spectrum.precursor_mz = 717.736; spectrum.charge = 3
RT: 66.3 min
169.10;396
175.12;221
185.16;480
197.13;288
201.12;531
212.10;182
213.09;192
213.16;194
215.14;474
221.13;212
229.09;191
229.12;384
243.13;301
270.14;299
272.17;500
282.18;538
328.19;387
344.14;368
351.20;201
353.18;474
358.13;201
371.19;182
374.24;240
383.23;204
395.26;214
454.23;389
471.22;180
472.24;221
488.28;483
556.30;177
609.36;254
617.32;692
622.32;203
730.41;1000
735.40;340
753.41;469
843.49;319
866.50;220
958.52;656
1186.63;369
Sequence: ELQTPAILVDLDILENNIK (confident)
Calculated monoisotopic mass: 2150.1835 Da | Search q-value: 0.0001 | Protein's organism: Tepidanaerobacter acetatoxydans | Neutral mass: 2150.186 Da | Order not shown by the fragments: E1-L2, P5-I7, D10-L11, N17-K19
Peak annotations: [(374.24, "y3+"), (488.28, "y4+"), (617.32, "y5+"), (730.41, "y6+"), (843.49, "y7+"), (958.52, "y8+"), (1186.63, "y10+"), (243.13, "b2+"), (371.19, "b3+"), (472.24, "b4+"), (753.41, "b7+"), (866.50, "b8+"), (353.18, "b3-H2O+"), (454.23, "b4-H2O+"), (622.32, "b6-H2O+"), (735.40, "b7-H2O+"), (215.14, "a2+"), (169.10, "internal PA"), (185.16, "internal LV-CO"), (201.12, "internal DL-CO"), (213.16, "internal LV"), (229.09, "internal NN"), (229.12, "internal DL"), (270.14, "internal TPA"), (282.18, "internal PAI"), (328.19, "internal LVD"), (344.14, "internal DLD"), (358.13, "internal ENN"), (383.23, "internal TPAI"), (395.26, "internal PAIL"), (471.22, "internal LENN"), (609.36, "internal PAILVD")]

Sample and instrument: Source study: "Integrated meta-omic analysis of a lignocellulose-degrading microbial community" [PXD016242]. Experimental condition: organism: SEM1b microbial consortium (Ruminiclostridium thermocellum, Coprothermobacter proteolyticus, Methanothermobacter thermautotrophicus and others); material: cells from culture; medium: spruce cellulose medium; time: 13 h. Digestion was done with trypsin. Spectra from Q Exactive, fragmentation method HCD.